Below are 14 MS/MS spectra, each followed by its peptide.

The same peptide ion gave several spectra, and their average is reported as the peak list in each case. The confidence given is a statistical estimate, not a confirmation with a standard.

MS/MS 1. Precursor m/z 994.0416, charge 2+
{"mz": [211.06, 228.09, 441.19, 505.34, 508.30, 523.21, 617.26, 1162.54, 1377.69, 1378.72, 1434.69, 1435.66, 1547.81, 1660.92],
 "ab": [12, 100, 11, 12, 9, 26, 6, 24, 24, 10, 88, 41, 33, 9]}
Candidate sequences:
1. LNVLLGGGTWLEPDPIHR, 90%
What each peak is: 1162.54 = y9, 1377.69 = y12, 1434.69 = y13, 1547.81 = y14, 1660.92 = y15, 228.09 = b2, 505.34 = y4-NH3, 211.06 = b2-NH3, 1378.72 = y12 iso1, 1435.66 = y13 iso1

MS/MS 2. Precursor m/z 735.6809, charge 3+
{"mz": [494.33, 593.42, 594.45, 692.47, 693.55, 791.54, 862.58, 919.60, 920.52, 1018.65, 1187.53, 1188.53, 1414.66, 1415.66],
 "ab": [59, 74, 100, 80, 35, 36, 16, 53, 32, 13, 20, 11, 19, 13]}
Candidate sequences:
1. PGLYMEHDEDVGAVVVGFDR, 90%
What each peak is: 494.33 = y4, 593.42 = y5, 692.47 = y6, 791.54 = y7, 862.58 = y8, 919.60 = y9, 1018.65 = y10, 1187.53 = b10, 594.45 = b10++, 1414.66 = b13, 693.55 = y6 iso1, 920.52 = y9 iso1, 1188.53 = b10 iso1, 1415.66 = b13 iso1

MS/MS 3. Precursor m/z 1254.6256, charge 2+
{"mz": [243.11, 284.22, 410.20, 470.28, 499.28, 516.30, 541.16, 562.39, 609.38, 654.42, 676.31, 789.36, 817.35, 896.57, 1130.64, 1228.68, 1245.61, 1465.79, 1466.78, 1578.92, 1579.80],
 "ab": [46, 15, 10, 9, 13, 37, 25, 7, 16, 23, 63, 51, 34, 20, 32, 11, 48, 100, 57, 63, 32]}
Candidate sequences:
1. LFNQANEILGYDLLDLC(+57.02)TNGPK, 90%
What each peak is: 516.30 = y5, 676.31 = y6, 789.36 = y7, 1130.64 = y10, 1465.79 = y13, 1578.92 = y14, 817.35 = b7, 284.22 = y3-NH3, 499.28 = y5-NH3, 1228.68 = y11-NH3, 243.11 = b2-H2O, 1466.78 = y13 iso1, 1579.80 = y14 iso1

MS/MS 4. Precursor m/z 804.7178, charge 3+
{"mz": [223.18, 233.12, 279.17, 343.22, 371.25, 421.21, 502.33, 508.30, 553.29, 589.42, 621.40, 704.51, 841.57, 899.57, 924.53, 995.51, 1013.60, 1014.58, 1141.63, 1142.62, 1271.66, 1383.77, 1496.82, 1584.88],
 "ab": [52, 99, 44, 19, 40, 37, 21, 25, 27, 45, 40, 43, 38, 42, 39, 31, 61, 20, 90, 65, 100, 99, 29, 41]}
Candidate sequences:
1. NYISYGMSLLEENGHDEISIK, 90%
What each peak is: 589.42 = y5, 704.51 = y6, 841.57 = y7, 421.21 = y7++, 1141.63 = y10, 1383.77 = y12, 1496.82 = y13, 1271.66 = b11, 995.51 = y9-NH3

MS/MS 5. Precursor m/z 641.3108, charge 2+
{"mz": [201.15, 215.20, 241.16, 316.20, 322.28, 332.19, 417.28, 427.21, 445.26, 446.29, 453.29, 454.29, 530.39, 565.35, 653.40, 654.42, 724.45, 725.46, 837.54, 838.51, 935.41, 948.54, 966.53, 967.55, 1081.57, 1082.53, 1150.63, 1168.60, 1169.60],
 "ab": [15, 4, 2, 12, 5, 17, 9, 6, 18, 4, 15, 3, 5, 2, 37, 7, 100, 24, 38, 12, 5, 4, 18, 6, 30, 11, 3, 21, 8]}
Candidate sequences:
1. LSDEIAAEMFR, 99%
What each peak is: 322.28 = y2, 453.29 = y3, 653.40 = y5, 724.45 = y6, 837.54 = y7, 966.53 = y8, 1081.57 = y9, 1168.60 = y10, 201.15 = b2, 316.20 = b3, 445.26 = b4, 565.35 = y4-NH3, 948.54 = y8-H2O, 1150.63 = y10-H2O, 427.21 = b4-H2O, 417.28 = a4, 530.39 = a5, 446.29 = b4 iso1, 454.29 = y3 iso1, 654.42 = y5 iso1, 725.46 = y6 iso1, 838.51 = y7 iso1, 967.55 = y8 iso1, 1082.53 = y9 iso1, 1169.60 = y10 iso1

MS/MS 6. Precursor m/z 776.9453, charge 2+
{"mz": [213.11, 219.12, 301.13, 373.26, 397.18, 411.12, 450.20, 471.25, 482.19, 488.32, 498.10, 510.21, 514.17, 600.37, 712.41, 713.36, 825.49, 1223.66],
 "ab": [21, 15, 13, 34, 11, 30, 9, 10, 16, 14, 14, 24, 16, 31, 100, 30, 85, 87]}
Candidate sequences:
1. LSEPSDVILPELLK, 90%
What each peak is: 373.26 = y3, 712.41 = y6, 825.49 = y7, 1223.66 = y11, 514.17 = b5, 713.36 = y6 iso1

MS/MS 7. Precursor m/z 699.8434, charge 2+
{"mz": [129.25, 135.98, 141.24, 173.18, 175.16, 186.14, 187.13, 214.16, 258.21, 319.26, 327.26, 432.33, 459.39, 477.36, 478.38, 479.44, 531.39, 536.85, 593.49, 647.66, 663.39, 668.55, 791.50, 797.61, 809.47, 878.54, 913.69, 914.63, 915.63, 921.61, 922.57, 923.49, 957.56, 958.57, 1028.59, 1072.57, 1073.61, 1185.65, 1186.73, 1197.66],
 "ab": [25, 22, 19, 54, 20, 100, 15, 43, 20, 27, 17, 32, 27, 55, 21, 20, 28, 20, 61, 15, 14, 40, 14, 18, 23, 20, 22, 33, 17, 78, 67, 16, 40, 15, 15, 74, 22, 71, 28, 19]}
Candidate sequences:
1. NVLDC(+57.02)EHVLGSR, 99%
What each peak is: 175.16 = y1, 319.26 = y3, 432.33 = y4, 531.39 = y5, 668.55 = y6, 797.61 = y7, 957.56 = y8, 1072.57 = y9, 536.85 = y9++, 1185.65 = y10, 593.49 = y10++, 214.16 = b2, 327.26 = b3, 186.14 = a2, 958.57 = y8 iso1, 1073.61 = y9 iso1, 1186.73 = y10 iso1

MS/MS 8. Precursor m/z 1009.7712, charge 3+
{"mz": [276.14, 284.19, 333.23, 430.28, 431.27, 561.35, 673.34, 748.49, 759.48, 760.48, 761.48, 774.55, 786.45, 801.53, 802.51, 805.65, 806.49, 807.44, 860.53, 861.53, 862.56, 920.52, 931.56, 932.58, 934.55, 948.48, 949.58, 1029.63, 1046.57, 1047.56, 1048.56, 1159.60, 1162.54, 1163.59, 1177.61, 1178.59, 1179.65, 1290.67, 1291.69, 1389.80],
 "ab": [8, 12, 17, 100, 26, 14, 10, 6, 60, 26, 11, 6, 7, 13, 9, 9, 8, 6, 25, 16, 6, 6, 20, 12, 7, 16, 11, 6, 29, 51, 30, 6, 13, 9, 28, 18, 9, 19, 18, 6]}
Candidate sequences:
1. LQFHDC(+57.02)FVN(+0.98)GC(+57.02)DGSVLMDATPTMPGEK, 90%
2. LQ(+0.98)FHDC(+57.02)FVNGC(+57.02)DGSVLMDATPTMPGEK, 5%
What each peak is for the leading candidate: 276.14 = y2, 333.23 = y3, 430.28 = y4, 561.35 = y5, 759.48 = y7, 860.53 = y8, 931.56 = y9, 1046.57 = y10, 1177.61 = y11, 1290.67 = y12, 1389.80 = y13, 801.53 = b6, 948.48 = b7, 1047.56 = b8, 1162.54 = b9, 1159.60 = y11-H2O, 920.52 = a7, 431.27 = y4 iso1, 760.48 = y7 iso1, 861.53 = y8 iso1, 932.58 = y9 iso1, 949.58 = b7 iso1, 1048.56 = b8 iso1, 1163.59 = b9 iso1, 1178.59 = y11 iso1, 1291.69 = y12 iso1

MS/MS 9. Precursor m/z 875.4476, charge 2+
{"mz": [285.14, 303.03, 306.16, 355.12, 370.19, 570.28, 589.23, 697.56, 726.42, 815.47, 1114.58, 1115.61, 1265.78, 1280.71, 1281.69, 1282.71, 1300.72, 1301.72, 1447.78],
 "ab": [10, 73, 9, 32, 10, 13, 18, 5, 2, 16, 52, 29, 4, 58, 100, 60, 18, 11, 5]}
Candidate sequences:
1. (+42.01)-MEFWGLEVKPGSTVK, 90%
What each peak is: 815.47 = y8, 1114.58 = y11, 1300.72 = y12, 1447.78 = y13, 303.03 = b2, 570.28 = y6-H2O, 285.14 = b2-H2O, 1115.61 = y11 iso1, 1301.72 = y12 iso1

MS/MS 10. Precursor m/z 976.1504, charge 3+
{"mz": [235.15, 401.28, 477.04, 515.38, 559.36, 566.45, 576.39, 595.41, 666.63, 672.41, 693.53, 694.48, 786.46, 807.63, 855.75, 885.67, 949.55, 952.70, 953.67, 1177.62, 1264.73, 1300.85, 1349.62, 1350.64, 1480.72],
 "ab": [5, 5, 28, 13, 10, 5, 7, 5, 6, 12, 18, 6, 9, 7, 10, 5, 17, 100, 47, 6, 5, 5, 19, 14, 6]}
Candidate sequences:
1. PADGAM(+15.99)INYVEGDMFSFIPPAQTVVLK, 90%
What each peak is: 855.75 = y8, 952.70 = y9, 477.04 = y9++, 559.36 = b6, 672.41 = b7, 786.46 = b8, 949.55 = b9, 1177.62 = b11, 1349.62 = b13, 1480.72 = b14, 666.63 = b13-H2O++, 953.67 = y9 iso1, 1350.64 = b13 iso1

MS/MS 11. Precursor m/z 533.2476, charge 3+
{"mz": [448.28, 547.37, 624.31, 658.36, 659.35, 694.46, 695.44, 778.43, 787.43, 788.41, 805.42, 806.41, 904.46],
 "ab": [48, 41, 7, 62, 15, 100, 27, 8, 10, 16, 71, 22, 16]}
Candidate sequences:
1. NHGSFDFVFVDADK, 90%
What each peak is: 448.28 = y4, 547.37 = y5, 694.46 = y6, 658.36 = b6, 805.42 = b7, 904.46 = b8, 787.43 = b7-H2O, 788.41 = b7-NH3, 624.31 = b11-H2O++, 659.35 = b6 iso1, 695.44 = y6 iso1, 806.41 = b7 iso1

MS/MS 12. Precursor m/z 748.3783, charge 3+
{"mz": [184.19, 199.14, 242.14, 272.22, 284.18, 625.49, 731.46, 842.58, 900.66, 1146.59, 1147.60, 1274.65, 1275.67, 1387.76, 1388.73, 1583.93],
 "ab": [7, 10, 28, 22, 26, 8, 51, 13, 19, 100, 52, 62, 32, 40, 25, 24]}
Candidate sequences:
1. LASATESPVLQWTQGHQFSR, 90%
What each peak is: 731.46 = y6, 1146.59 = y9, 1274.65 = y10, 1387.76 = y11, 1583.93 = y13, 900.66 = y15++, 272.22 = b3, 842.58 = y7-NH3, 1147.60 = y9 iso1, 1275.67 = y10 iso1, 1388.73 = y11 iso1

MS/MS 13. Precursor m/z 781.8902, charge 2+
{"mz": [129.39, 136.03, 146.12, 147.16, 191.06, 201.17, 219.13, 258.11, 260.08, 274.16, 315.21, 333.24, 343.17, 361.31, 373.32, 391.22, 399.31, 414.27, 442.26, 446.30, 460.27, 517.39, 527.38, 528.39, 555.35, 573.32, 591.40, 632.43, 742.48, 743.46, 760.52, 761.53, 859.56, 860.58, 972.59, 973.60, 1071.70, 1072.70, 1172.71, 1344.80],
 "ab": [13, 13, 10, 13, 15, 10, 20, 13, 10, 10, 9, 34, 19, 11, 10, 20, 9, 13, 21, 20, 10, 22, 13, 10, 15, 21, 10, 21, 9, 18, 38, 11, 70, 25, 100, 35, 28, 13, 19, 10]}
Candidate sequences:
1. MSGDTVLVQDAIGEK, 99%
What each peak is: 147.16 = y1, 333.24 = y3, 446.30 = y4, 517.39 = y5, 632.43 = y6, 760.52 = y7, 859.56 = y8, 972.59 = y9, 1071.70 = y10, 1172.71 = y11, 1344.80 = y13, 219.13 = b2, 391.22 = b4, 591.40 = b6, 315.21 = y3-H2O, 742.48 = y7-H2O, 743.46 = y7-NH3, 527.38 = y10-H2O++, 201.17 = b2-H2O, 258.11 = b3-H2O, 373.32 = b4-H2O, 573.32 = b6-H2O, 191.06 = a2, 761.53 = y7 iso1, 860.58 = y8 iso1, 973.60 = y9 iso1, 1072.70 = y10 iso1

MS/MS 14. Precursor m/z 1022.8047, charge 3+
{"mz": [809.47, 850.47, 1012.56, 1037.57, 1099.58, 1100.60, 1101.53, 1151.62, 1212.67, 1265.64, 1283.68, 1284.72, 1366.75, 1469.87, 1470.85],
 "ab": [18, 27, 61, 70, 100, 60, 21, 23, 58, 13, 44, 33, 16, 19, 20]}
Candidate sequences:
1. LIHSNDEEVLTDAC(+57.02)WALSYLSDGTNDK, 90%
What each peak is: 1012.56 = y9, 1099.58 = y10, 1212.67 = y11, 1283.68 = y12, 1469.87 = y13, 809.47 = b7, 1037.57 = b9, 1366.75 = b12, 1265.64 = y12-H2O, 1100.60 = y10 iso1, 1284.72 = y12 iso1, 1470.85 = y13 iso1

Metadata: The sample derives from Zea mays. Fragmentation mode: HCD. Fragments were measured at unit resolution, so match them within 0.5 m/z.